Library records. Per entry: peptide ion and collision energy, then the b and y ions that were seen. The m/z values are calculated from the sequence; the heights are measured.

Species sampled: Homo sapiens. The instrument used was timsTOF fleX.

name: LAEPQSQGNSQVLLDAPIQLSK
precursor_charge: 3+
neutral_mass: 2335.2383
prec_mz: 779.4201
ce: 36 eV
mz_values: [871.488, 925.437, 984.572, 1012.469, 1097.656, 1112.084, 1140.528, 1239.596]
intensity_values: [597, 109, 999, 576, 109, 695, 261, 109]
label: ["y8", "b9", "y9", "b10", "y10", "y21²⁺", "b11", "b12"]

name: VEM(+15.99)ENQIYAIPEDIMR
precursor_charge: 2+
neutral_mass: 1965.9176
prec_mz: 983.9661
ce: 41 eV
mz_values: [860.382, 873.450, 944.487, 1023.445, 1094.482, 1107.550, 1207.566]
intensity_values: [637, 680, 521, 999, 536, 304, 898]
label: ["b7", "y7", "y8", "b8", "b9", "y9", "b10"]

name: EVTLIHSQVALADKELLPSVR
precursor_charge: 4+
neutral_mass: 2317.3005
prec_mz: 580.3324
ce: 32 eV
mz_values: [780.425, 813.465, 813.483, 817.941, 881.994, 908.484, 938.536, 941.578, 995.078, 1056.605, 1127.642]
intensity_values: [230, 500, 490, 470, 609, 270, 839, 569, 999, 210, 430]
label: ["b7", "y15²⁺", "y7", "b15²⁺", "y16²⁺", "b8", "y17²⁺", "y8", "y18²⁺", "y9", "y10"]

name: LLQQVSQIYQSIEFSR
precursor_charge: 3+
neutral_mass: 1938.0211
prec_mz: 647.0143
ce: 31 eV
mz_values: [738.378, 866.437, 910.536, 1029.500, 1073.599, 1142.584]
intensity_values: [263, 999, 815, 631, 289, 946]
label: ["y6", "y7", "b8", "y8", "b9", "y9"]

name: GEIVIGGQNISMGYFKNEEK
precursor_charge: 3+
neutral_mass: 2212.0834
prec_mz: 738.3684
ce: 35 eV
mz_values: [673.326, 794.377, 851.399, 868.452, 907.941, 957.468, 1014.017]
intensity_values: [633, 549, 141, 605, 324, 999, 929]
label: ["y11²⁺", "y13²⁺", "y15²⁺", "b9", "y16²⁺", "y7", "y18²⁺"]